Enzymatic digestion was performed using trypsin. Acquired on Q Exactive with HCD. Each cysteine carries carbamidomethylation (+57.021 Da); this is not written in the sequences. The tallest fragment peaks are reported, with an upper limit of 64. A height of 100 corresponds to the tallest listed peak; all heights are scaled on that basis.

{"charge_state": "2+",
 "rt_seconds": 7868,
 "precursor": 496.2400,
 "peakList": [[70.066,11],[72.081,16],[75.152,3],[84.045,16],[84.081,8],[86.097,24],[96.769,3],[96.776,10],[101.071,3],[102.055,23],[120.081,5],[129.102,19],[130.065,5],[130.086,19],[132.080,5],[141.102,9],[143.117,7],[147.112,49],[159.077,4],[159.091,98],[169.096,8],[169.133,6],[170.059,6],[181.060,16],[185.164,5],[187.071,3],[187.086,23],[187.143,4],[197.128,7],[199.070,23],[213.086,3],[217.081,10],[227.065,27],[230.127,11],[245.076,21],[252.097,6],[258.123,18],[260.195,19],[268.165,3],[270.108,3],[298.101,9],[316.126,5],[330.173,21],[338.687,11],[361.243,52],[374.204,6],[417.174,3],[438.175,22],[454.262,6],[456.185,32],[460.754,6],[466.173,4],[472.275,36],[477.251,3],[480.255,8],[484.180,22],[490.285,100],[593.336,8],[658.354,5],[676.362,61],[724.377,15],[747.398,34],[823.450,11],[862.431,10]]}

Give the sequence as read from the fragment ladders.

Charge 2+ and m/z 496.2400 put the neutral mass of the precursor at 990.465 Da.

Stepping through the y ions from the C-terminus, beginning from water plus a proton (19.018):
y1 147.112: +128.094 = K
y2 260.195: +113.083 = L/I
y3 361.243: +101.048 = T
y4 490.285: +129.042 = E
y5 676.362: +186.077 = W
y6 747.398: +71.036 = A
y7 862.431: +115.033 = D
Difference between MH+ and the last y ion: 129.04 = E

Match: EDAWETLK, calculated mass 990.466 Da. Telling L from I takes more than these masses.

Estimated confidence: confident
Peak identities:
- 490.285: y4
- 159.091: imm W
- 676.362: y5
- 361.243: y3
- 147.112: y1
- 472.275: y4-H2O
- 747.398: y6
- 227.065: b2-H2O
- 86.097: imm L/I
- 102.055: a1
- 484.180: b4-H2O
- 245.076: b2
- 330.173: y5-NH3++
- 130.086: y1-NH3
- 129.102: y1-H2O
- 260.195: y2
- 258.123: internal AW
- 84.045: imm E-H2O
- 338.687: y5++
- 230.127: internal AW-CO
- 217.081: a2
- 862.431: y7
- 298.101: b3-H2O
- 84.081: imm K-NH3
- 374.204: y6++
- 316.126: internal WE
- 658.354: y5-H2O
- 159.077: internal DA-CO
- 187.071: internal DA
- 417.174: internal WET